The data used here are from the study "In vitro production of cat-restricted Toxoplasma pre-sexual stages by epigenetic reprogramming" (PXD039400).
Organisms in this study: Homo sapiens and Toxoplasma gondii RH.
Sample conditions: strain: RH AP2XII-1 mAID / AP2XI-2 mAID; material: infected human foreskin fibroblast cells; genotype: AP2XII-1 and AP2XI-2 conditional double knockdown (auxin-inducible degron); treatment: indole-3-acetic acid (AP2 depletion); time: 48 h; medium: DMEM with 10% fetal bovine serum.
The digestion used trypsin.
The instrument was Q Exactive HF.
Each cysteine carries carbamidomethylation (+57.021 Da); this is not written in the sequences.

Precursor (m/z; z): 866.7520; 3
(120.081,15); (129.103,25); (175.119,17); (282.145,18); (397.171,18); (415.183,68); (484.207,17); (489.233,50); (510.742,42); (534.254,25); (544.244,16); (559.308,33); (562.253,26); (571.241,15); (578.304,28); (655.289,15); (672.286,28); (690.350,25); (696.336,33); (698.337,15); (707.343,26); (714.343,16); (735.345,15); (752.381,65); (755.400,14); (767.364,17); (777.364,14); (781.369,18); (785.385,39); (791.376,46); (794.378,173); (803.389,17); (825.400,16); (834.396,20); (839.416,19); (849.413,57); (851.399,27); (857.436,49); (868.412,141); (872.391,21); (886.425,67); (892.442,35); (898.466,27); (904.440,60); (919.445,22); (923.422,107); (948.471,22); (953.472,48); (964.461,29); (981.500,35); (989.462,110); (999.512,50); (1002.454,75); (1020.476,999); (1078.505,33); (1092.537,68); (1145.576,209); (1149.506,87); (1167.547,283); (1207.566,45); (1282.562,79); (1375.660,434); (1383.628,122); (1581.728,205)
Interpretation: ATSGNASTLTIPTTDFPESEQQFR
Reliability: 0.99
Modifications: none
Elemental formula: C111H172N30O42
Precursor error: +3.7 ppm
Explained intensity: 57%
Backbone bonds with an ion: 12 of 23
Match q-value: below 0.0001
Observed mass: 2597.234 Da
Residues whose order the peaks leave open: A1-L9, P12-T13, Q21-F23
Fragment matches:
- y1+, 175.119
- y4+, 578.304
- y5+, 707.343
- y6+, 794.378
- y7+, 923.422
- y8+, 1020.476
- y8++, 510.742
- y9+, 1167.547
- y10+, 1282.562
- y11+, 1383.628
- y13+, 1581.728
- y13++, 791.376
- b9+, 803.389
- b10+, 904.440
- y6-NH3+, 777.364
- y8-H2O+, 1002.454
- b7-H2O+, 571.241
- b8-H2O+, 672.286
- b9-H2O+, 785.385
- b10-H2O+, 886.425
- b11-H2O+, 999.512
- internal PTTD, 415.183
- internal PTTDF, 562.253
- Imm-F, 120.081